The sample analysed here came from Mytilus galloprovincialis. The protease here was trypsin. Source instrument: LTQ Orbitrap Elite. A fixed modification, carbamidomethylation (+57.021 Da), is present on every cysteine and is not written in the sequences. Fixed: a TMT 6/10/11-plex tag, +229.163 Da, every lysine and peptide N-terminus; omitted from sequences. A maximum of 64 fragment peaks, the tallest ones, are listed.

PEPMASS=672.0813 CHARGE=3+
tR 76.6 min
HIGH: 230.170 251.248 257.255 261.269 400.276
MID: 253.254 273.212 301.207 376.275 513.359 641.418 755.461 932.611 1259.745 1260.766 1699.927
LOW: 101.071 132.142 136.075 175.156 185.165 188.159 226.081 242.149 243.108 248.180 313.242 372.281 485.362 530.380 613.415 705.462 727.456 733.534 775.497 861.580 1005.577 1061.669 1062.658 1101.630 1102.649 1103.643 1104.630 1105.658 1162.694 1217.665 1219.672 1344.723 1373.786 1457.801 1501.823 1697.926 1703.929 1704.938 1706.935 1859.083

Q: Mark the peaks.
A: 376.275 (y1) | 733.534 (y2) | 1061.669 (y5) | 301.207 (b1) | 400.276 (b2) | 513.359 (b3) | 641.418 (b4) | 755.461 (b5) | 273.212 (a1) | 372.281 (a2) | 485.362 (a3) | 101.071 (immonium Q) | 230.170 (tag ion)

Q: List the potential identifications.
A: AVIQNPTEAQKK (confident)

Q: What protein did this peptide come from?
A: Peptidase M24 domain-containing protein (MGAL_10B088931, A0A8B6DFV3), residues 199 to 210.